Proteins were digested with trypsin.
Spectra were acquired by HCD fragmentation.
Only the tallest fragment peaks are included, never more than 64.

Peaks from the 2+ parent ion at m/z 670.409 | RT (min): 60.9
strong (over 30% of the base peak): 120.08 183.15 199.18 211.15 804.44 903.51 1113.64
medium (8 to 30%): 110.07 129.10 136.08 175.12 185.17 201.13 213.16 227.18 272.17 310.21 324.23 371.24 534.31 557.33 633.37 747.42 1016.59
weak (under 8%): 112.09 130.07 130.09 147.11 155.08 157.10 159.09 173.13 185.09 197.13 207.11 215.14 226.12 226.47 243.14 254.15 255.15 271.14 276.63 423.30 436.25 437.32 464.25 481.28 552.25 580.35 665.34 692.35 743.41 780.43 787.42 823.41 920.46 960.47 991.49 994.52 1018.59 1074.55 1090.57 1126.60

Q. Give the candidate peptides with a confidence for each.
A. LLPLVGNVYVPR
Certainty: 0.99

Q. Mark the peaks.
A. 175.12 y1; 272.17 y2; 371.24 y3; 534.31 y4; 633.37 y5; 747.42 y6; 804.44 y7; 903.51 y8; 1016.59 y9; 1113.64 y10; 557.33 y10(2+); 227.18 b2; 324.23 b3; 437.32 b4; 255.15 y2-NH3; 787.42 y7-NH3; 199.18 a2; 129.10 internal VG-CO; 157.10 internal VG; 183.15 internal LP-CO; 185.17 internal LV-CO; 197.13 internal VP; 211.15 internal LP; 213.16 internal LV; 271.14 internal VGN; 310.21 internal PLV; 423.30 internal LPLV; 481.28 internal PLVGN; 580.35 internal PLVGNV; 112.09 immonium R-NH3; 136.08 immonium Y
Probable second peptide in the scan: HREELVSSPSLEEIIHYDLWAR/4 at m/z 670.59, with 552.25 b4; 665.34 b5; 823.41 y6; 960.47 y7